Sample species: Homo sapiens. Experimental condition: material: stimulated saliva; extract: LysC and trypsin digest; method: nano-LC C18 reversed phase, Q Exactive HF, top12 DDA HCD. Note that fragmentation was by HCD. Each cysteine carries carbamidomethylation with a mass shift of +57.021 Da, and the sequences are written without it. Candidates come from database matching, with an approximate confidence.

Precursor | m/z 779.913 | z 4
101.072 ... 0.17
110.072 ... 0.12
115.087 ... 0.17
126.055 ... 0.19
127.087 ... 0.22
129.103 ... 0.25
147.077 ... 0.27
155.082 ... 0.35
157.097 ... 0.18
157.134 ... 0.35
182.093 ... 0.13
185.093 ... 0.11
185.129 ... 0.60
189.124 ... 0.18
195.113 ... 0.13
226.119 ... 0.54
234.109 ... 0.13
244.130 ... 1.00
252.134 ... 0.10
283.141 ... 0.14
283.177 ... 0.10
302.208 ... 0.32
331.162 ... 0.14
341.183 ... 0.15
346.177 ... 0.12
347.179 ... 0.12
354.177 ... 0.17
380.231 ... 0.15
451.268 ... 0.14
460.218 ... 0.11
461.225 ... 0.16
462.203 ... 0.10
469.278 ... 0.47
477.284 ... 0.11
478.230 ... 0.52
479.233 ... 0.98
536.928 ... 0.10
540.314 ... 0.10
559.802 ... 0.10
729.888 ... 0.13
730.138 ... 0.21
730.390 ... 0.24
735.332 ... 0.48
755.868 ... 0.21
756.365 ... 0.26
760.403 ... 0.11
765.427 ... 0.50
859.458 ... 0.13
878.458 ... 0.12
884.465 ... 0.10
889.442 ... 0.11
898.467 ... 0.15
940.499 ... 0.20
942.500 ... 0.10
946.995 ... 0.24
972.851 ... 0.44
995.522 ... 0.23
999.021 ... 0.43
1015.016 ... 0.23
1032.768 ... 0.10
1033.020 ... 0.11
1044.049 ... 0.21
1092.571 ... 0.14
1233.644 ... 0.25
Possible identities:
  QAPPAGKPQGPPPPPQGGRPPRPAQGQQPPQ via the M+1 peak	likely, 80%
  QAPPAGKPQ[+0.9840]GPPPPPQGGRPPRPAQGQQPPQ	unlikely, 5%
A deamidated peptide is hard to tell from a heavier isotope of the unmodified one.
Protein: Basic salivary proline-rich protein 4 (PRB4, P10163)
Observed mass: 3115.623 Da (M+1 peak)
Matched peaks (top candidate): a1 101.072, y1 147.077, b2-H2O 182.093, y2-H2O 226.119, y2 244.130, internal GPP 252.134, internal PQG 283.141, internal GKP 283.177, y3 341.183, internal QQP 354.177, internal PPAGK 451.268, y29^4 729.888, y29^4 M+1 730.138, b8-NH3 730.390, y26^3 884.465, y17^2 898.467, y28^3 940.499, y18^2 946.995, y29^3 972.851, y19^2 995.522, y20^2 1044.049, y21^2 1092.571, y24^2 1233.644